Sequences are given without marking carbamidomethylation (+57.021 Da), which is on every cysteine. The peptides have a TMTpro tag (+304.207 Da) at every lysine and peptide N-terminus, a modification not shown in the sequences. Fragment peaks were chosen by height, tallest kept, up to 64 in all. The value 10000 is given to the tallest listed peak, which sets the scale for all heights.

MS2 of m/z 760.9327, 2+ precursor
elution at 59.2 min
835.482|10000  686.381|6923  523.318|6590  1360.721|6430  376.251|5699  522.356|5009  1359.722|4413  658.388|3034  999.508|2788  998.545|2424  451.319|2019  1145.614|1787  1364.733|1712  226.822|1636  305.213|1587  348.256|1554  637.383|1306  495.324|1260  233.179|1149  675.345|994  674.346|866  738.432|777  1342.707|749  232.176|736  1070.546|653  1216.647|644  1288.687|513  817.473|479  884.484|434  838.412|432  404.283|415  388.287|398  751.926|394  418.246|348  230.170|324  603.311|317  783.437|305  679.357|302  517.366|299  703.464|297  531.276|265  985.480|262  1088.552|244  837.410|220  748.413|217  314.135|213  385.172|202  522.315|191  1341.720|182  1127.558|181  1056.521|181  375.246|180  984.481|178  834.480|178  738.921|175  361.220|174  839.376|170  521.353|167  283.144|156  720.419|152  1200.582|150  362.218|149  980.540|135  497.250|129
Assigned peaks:
- y1 +K, 451.32
- y2 +A, 522.36
- y3 +D, 637.38
- y4 +T, 738.43
- y5 +P, 835.48
- y5²⁺, 418.25
- y6 +Y, 998.55
- y7 +F, 1145.61
- b1 +A, 376.25
- b2 +F, 523.32
- b3 +Y, 686.38
- b4 +P, 783.44
- b5 +T, 884.48
- b6 +D, 999.51
- b7 +A, 1070.55
- y4-H2O, 720.42
- y5-H2O, 817.47
- y6-H2O, 980.54
- a1, 348.26
- a2, 495.32
- a3, 658.39
- p-H2O²⁺, 751.93
- int. PTD, 314.14
- int. PTDA, 385.17
- cleaved tag, 305.21
Top candidate: AFYPTDAK
Posterior probability: 99%
Lower-ranked matches: none in contention
Chemical formula: C59[13C]14H111N11[15N]4O19
Intensity explained: 68%
Cleavages seen: 7 of 7
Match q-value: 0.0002

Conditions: Peptides were produced with trypsin as the protease. Run on Orbitrap Fusion Lumos.